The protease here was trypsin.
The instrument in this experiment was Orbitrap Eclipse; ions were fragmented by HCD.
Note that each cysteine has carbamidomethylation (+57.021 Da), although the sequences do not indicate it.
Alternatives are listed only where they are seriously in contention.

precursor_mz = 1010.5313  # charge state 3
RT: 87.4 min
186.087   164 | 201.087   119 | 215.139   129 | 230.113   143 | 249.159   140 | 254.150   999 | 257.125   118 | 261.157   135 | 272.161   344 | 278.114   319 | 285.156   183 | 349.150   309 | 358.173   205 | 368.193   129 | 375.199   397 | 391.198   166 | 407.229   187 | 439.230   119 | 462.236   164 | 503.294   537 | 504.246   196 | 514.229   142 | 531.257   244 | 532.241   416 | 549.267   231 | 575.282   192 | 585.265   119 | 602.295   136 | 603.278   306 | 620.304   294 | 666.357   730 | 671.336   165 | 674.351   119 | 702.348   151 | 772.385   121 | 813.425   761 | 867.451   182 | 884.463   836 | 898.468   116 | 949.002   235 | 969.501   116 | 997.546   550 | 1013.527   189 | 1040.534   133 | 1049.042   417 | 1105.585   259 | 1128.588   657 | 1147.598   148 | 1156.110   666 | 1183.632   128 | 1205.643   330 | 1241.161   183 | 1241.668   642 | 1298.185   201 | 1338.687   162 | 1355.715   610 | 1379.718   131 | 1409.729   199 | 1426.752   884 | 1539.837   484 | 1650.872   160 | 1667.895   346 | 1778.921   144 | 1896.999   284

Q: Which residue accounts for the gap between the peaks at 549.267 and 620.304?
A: The separation is 71.037, consistent with alanine (A) at residue mass 71.037.

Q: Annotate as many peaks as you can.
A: 254.150 -> b3-H2O, 1426.752 -> y12, 884.463 -> y7, 813.425 -> y6, 666.357 -> y5, 1156.110 -> y20 2+, 1128.588 -> y9, 1241.668 -> y10, 1355.715 -> y11, 997.546 -> y8, 503.294 -> y4, 1539.837 -> y13, 1049.042 -> y18 2+, 532.241 -> b5-NH3, 375.199 -> y3, 1667.895 -> y14, 272.161 -> b3, 1205.643 -> y21 2+, 278.114 -> internal YN, 349.150 -> internal YNA, 603.278 -> b6-NH3, 620.304 -> b6, 1896.999 -> y16, 1105.585 -> y19 2+, 531.257 -> b5-H2O, 949.002 -> y16 2+, 549.267 -> b5, 358.173 -> y3-NH3, 1298.185 -> y23 2+, 1409.729 -> y12-NH3, 1013.527 -> y17 2+, 1241.161 -> y22 2+, 285.156 -> internal NAV, 391.198 -> internal LYN, 186.087 -> internal NA, 462.236 -> internal LYNA, 1338.687 -> y11-NH3, 1650.872 -> y14-NH3, 702.348 -> b7-NH3, 1147.598 -> y20-NH3 2+, 1778.921 -> y15-NH3, 230.113 -> internal TQ, 602.295 -> b6-H2O, 261.157 -> y2, 1040.534 -> y18-NH3 2+, 1379.718 -> y24 2+, 215.139 -> internal TL, 201.087 -> internal AE, 257.125 -> internal QQ

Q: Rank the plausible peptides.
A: {"ASLYNAVTLAETQQLANLMLAFYKNNK": "99%"}

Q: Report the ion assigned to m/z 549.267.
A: m/z 549.267: b5, the first 5 residues (ASLYN), charge 1+.

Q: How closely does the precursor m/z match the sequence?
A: Calculation gives m/z 1010.5303, hence an error of +0.9 ppm.

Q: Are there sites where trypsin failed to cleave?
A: Yes; the enzyme missed 1, after K24.

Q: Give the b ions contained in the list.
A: b3, b5 and b6.